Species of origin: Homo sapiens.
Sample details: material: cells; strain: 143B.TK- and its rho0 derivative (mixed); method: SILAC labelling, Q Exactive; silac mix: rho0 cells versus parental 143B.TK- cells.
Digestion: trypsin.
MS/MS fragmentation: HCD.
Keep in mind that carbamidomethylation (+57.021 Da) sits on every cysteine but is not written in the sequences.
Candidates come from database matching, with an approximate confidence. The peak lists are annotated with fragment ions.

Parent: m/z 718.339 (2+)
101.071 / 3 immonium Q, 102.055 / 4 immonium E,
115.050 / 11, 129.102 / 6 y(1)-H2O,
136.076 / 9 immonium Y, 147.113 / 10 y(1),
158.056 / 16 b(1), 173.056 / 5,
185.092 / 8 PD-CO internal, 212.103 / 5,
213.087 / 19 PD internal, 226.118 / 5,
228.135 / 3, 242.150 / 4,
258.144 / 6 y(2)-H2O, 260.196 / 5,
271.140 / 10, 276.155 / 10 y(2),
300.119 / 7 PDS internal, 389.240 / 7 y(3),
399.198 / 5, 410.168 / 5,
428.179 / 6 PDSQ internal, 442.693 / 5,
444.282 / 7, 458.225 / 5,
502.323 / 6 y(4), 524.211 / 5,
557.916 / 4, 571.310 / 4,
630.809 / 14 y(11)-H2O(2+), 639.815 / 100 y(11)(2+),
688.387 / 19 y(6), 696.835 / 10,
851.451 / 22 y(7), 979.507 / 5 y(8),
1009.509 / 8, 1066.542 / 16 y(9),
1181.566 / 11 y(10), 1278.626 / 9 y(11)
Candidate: [Carbamyl]-NPDSQYGELIEK [very strong]
Calculated monoisotopic mass: 1434.6627 Da | Bonds covered: 10 of 11 | Precursor neutral mass: 1434.663 Da | Residues the ladder does not order: G7-E8